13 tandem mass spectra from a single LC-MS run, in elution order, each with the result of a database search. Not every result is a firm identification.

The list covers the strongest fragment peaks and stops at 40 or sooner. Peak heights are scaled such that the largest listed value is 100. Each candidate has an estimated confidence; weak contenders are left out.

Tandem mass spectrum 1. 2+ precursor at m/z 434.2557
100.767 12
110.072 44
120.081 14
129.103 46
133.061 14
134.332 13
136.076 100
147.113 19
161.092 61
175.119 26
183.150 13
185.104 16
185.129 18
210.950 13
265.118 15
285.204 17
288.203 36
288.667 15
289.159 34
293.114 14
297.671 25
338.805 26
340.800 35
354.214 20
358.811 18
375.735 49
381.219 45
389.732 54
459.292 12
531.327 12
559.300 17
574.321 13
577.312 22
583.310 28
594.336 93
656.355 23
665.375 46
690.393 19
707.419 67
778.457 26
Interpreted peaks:
161.092	y2 +AA
583.310	y6
285.204	b2 +KR
594.336	b5 +PPD
297.671	b5(2+)
707.419	b6 +L
354.214	b6(2+)
778.457	b7 +A
389.732	b7(2+)
577.312	b5-NH3
288.667	b5-H2O(2+)
289.159	b5-NH3(2+)
690.393	b6-NH3
381.219	b7-NH3(2+)
185.129	internal-LA
Best match: KRPPDLAA
Estimated probability: 90%
Could also be: none
Monoisotopic mass: 866.4974 Da; Organism: Mycobacterium tuberculosis; Observed mass: 866.497 Da

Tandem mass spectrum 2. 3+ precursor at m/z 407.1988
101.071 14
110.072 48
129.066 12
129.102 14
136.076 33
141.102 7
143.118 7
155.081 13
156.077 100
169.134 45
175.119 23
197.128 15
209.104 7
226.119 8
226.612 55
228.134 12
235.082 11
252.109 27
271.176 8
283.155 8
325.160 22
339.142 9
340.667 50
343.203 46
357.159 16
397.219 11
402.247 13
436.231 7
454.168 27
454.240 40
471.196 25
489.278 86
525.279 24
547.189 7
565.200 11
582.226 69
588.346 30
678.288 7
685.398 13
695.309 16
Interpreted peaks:
156.077	y1 +H
397.219	y4 +GLA
454.240	y5 +G
525.279	y6 +A
252.109	b2 +NH
339.142	b3 +S
454.168	b4 +D
582.226	b5 +Q
695.309	b6 +L
209.104	y2-H2O
235.082	b2-NH3
565.200	b5-NH3
678.288	b6-NH3
129.066	internal-AG
228.134	internal-GGL
101.071	imm(Q)
110.072	imm(H)
Best match: NHSDQLAGGLAH
Estimated probability: 99%
Could also be: none
Monoisotopic mass: 1218.5741 Da; Organism: Mycobacterium tuberculosis; Observed mass: 1218.575 Da

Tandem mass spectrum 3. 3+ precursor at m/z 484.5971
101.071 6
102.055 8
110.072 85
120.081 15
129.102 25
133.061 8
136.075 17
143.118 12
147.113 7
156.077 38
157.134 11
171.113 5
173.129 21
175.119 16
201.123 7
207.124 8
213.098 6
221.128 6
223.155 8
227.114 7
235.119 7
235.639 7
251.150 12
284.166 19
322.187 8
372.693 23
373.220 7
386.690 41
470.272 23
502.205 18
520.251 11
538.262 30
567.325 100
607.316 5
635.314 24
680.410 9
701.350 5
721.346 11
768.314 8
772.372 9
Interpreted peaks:
175.119	y1 +R
373.220	y3 +PT
470.272	y4 +P
235.639	y4(2+)
567.325	y5 +P
284.166	y5(2+)
680.410	y6 +L
251.150	b2 +HL
538.262	b5 +DTA
635.314	b6 +P
772.372	b7 +H
386.690	b7(2+)
520.251	b5-H2O
223.155	a2
607.316	a6
207.124	internal-PH-CO
235.119	internal-PH
110.072	imm(H)
Best match: HLDTAPHLPPPTR
Estimated probability: 99%
Could also be: none
Monoisotopic mass: 1450.7681 Da; Organism: Mycobacterium tuberculosis; Observed mass: 1450.769 Da

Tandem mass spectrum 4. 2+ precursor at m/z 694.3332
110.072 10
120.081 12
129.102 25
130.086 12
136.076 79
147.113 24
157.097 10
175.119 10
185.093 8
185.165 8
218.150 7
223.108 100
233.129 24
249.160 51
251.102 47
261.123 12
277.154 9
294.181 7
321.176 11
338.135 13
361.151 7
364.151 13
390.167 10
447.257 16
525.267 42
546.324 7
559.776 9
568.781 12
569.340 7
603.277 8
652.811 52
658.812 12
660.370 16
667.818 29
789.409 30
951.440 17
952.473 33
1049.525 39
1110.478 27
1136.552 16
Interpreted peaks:
147.113	y1 +K
447.257	y4 +TAQ
546.324	y5 +V
660.370	y6 +N
789.409	y7 +E
952.473	y8 +Y
1049.525	y9 +P
525.267	y9(2+)
1136.552	y10 +S
568.781	y10(2+)
251.102	b2 +SY
338.135	b3 +S
129.102	y1-H2O
130.086	y1-NH3
559.776	y10-H2O(2+)
223.108	a2
157.097	internal-SP-CO
185.093	internal-SP
233.129	internal-PY-CO
261.123	internal-PY
390.167	internal-PYE
603.277	internal-PYENV
136.076	imm(Y)
Best match: SYSPYENVTAQK with an M+1 precursor
Estimated probability: 98%
Could also be: none
Monoisotopic mass: 1385.6463 Da; Organism: Mycobacterium tuberculosis; Observed mass: 1386.652 Da (M+1 peak)

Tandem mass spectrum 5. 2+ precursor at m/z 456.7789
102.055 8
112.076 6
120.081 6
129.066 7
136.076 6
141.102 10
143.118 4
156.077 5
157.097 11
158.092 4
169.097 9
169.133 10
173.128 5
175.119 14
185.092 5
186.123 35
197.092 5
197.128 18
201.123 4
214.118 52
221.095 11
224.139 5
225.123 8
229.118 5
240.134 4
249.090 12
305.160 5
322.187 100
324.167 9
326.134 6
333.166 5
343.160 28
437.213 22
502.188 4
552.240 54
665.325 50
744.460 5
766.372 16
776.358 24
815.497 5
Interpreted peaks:
744.460	y8
815.497	y9 +A
169.097	b2 +PA
240.134	b3 +A
186.123	y2-H2O
141.102	a2
Best match: PAALTAALGK
Estimated probability: 40%
Could also be: none
Observed mass: 911.543 Da

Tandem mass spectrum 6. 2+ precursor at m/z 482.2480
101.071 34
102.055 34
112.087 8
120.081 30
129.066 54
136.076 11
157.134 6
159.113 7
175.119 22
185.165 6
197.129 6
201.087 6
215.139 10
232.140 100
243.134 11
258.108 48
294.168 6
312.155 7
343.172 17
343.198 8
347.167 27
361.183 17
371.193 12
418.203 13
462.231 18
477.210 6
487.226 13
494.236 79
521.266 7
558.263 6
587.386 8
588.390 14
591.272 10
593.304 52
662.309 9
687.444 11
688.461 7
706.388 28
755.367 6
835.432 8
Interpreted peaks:
175.119	y1 +R
232.140	y2 +G
347.167	y3 +N(+0.98)
494.236	y4 +F
593.304	y5 +V
706.388	y6 +L
835.432	y7 +E
129.066	b2 +GA
258.108	b3 +E
371.193	b4 +L
477.210	y4-NH3
101.071	a2
343.198	a4
201.087	internal-AE
215.139	internal-EL-CO
243.134	internal-EL
102.055	imm(E)
112.087	imm(R-NH3)
120.081	imm(F)
Best match: GAELVFN(+0.98)GR
Estimated probability: 99%
Could also be: none
Monoisotopic mass: 962.4821 Da; Organism: Mycobacterium tuberculosis; Observed mass: 962.481 Da

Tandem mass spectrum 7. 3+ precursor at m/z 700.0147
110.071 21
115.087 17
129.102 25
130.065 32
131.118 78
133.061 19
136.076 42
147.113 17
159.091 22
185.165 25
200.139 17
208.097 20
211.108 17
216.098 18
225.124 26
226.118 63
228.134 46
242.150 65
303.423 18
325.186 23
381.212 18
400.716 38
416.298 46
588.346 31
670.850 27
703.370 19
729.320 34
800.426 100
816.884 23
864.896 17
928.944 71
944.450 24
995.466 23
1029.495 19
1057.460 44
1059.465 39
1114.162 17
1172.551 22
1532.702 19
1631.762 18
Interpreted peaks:
147.113	y1 +K
416.298	y3 +LR
588.346	y5 +GD
703.370	y6 +D
800.426	y7 +P
400.716	y7(2+)
1029.495	y9 +ND
1532.702	y13
1631.762	y14 +V
928.944	y16(2+) +PQ
242.150	b2 +LQ
129.102	y1-H2O
200.139	y3-NH3(2+)
225.124	b2-NH3
226.118	internal-QP
228.134	internal-QV
325.186	internal-PQV
729.320	internal-PQVGW(+31.99)E
159.091	imm(W)
Best match: LQPQVGW(+31.99)EVNDPDGDLRK
Estimated probability: 85%
Could also be: none
Monoisotopic mass: 2097.0127 Da; Organism: Mycobacterium tuberculosis; Observed mass: 2097.022 Da

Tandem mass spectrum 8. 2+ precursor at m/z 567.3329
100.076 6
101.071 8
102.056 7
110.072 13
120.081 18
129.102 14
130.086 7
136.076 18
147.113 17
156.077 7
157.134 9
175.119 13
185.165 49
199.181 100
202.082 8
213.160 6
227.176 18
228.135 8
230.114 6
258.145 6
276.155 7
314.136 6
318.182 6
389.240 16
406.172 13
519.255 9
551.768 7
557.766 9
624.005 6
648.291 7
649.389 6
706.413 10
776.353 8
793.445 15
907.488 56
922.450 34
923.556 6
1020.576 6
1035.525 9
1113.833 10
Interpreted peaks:
147.113	y1 +K
276.155	y2 +E
389.240	y3 +L
649.389	y5 +FI
706.413	y6 +G
793.445	y7 +S
907.488	y8 +N
1020.576	y9 +I
227.176	b2 +LI
129.102	y1-H2O
130.086	y1-NH3
258.145	y2-H2O
199.181	a2
202.082	internal-NS
228.135	internal-IN
318.182	internal-GFI
406.172	internal-NSGF
102.056	imm(E)
120.081	imm(F)
Best match: LINSGFILEK
Estimated probability: 99%
Could also be: none
Monoisotopic mass: 1132.6492 Da; Organism: Mycobacterium tuberculosis; Observed mass: 1132.651 Da

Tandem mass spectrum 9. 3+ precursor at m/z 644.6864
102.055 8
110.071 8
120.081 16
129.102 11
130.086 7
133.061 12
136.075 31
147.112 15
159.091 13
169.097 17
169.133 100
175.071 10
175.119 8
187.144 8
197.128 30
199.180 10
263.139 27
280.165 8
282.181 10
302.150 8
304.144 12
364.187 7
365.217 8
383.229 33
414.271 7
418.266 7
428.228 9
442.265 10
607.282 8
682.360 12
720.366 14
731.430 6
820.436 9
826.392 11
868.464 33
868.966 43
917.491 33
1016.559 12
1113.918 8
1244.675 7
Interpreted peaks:
147.112	y1 +K
418.266	y4 +ASL
731.430	y7 +AEI
917.491	y9 +GE
1016.559	y10 +V
1244.675	y12 +DL
868.464	y17(2+)
197.128	b2 +PV
365.217	b4 +PA
129.102	y1-H2O
130.086	y1-NH3
682.360	y13-H2O(2+)
169.133	a2
169.097	internal-PA
607.282	internal-PAVSHD
102.055	imm(E)
110.071	imm(H)
868.966	y17(2+) M+1
Best match: PVPAVSHDLVGEAEIASLK
Estimated probability: 90%
Could also be: none
Monoisotopic mass: 1931.0364 Da; Organism: Mycobacterium tuberculosis; Observed mass: 1931.037 Da

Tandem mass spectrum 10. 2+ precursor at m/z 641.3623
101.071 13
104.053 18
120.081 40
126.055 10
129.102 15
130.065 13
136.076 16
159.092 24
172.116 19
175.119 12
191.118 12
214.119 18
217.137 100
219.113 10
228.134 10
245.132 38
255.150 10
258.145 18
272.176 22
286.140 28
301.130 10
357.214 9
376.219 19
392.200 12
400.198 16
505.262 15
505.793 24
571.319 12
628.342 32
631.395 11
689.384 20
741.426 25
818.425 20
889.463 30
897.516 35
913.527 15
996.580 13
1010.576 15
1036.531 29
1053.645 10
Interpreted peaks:
571.319	y6
628.342	y7 +G
741.426	y8 +I
897.516	y10 +GV
996.580	y11 +V
286.140	b3 +N(+0.98)GI
129.102	y1-H2O
258.145	a3
Best match: N(+0.98)GIVGVIGPNGVGK
Estimated probability: 85%
Could also be: none
Monoisotopic mass: 1280.7089 Da; Organism: Mycobacterium tuberculosis; Observed mass: 1280.710 Da

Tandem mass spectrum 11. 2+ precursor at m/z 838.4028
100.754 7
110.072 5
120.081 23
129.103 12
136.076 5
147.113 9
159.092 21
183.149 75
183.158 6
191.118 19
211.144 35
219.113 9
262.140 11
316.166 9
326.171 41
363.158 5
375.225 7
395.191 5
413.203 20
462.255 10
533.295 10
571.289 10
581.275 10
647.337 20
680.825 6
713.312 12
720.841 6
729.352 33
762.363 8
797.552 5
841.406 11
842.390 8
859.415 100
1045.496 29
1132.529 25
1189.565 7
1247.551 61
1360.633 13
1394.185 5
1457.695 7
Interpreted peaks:
147.113	y1 +K
262.140	y2 +D
375.225	y3 +L
462.255	y4 +S
533.295	y5 +A
647.337	y6 +N
762.363	y7 +D
859.415	y8 +P
1045.496	y9 +W
1132.529	y10 +S
1247.551	y11 +N(+0.98)
1360.633	y12 +L
680.825	y12(2+)
1457.695	y13 +P
729.352	y13(2+)
219.113	b2 +FA
316.166	b3 +P
129.103	y1-H2O
841.406	y8-H2O
842.390	y8-NH3
720.841	y13-NH3(2+)
191.118	a2
183.149	internal-PL-CO
211.144	internal-PL
326.171	internal-PLN(+0.98)
413.203	internal-PLN(+0.98)S
120.081	imm(F)
159.092	imm(W)
Best match: FAPLN(+0.98)SWPDNASLDK
Estimated probability: 99%
Could also be: none
Monoisotopic mass: 1674.7890 Da; Organism: Mycobacterium tuberculosis; Observed mass: 1674.791 Da

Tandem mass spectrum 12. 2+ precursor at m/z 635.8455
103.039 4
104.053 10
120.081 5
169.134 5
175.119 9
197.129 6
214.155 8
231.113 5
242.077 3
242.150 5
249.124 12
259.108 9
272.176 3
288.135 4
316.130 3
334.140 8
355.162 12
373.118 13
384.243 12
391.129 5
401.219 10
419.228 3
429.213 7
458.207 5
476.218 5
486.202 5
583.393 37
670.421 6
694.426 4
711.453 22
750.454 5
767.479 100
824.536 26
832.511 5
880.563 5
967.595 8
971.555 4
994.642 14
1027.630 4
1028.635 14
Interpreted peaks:
175.119	y1 +R
670.421	y6
767.479	y7 +P
384.243	y7(2+)
880.563	y8 +I
967.595	y9 +S
391.129	b4
750.454	y7-NH3
373.118	b4-H2O
486.202	b5-H2O
104.053	imm(M)
Best match: N(+0.98)GMSIPPALTLR
Estimated probability: 85%
Could also be: none
Monoisotopic mass: 1269.6751 Da; Organism: Mycobacterium tuberculosis; Observed mass: 1269.676 Da

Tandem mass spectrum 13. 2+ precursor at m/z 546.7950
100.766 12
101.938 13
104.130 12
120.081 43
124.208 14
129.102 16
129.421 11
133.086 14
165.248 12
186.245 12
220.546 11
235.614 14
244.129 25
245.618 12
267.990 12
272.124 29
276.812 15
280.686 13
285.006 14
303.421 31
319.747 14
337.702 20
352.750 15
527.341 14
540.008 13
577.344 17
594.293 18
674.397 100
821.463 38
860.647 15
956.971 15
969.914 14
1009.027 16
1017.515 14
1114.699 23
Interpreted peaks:
577.344	y5
674.397	y6 +P
337.702	y6(2+)
821.463	y7 +F
272.124	b3 +DGV
244.129	a3
120.081	imm(F)
Best match: DGVFPLAAFR
Estimated probability: 65%
Could also be: none
Observed mass: 1091.575 Da

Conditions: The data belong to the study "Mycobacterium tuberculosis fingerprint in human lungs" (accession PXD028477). Organisms in this study: Homo sapiens and Mycobacterium tuberculosis H37Rv. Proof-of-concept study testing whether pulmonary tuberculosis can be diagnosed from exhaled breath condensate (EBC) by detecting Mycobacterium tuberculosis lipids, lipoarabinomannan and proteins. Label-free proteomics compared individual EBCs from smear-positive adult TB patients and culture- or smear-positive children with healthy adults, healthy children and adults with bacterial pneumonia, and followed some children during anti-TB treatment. EBC lyophilised; 35 µg protein in 5% SDS, TCEP/chloroacetamide, S-Trap trypsin digestion; nanoLC C18 50 cm, 60 min gradient, Q Exactive HF-X DDA top12 HCD; Mascot search against human and M. tuberculosis H37Rv. Conditions of this sample: material: exhaled breath condensate; extract: total protein, trypsin digest. The peptides result from digestion with trypsin. Mass spectrometer used: Q Exactive HF-X.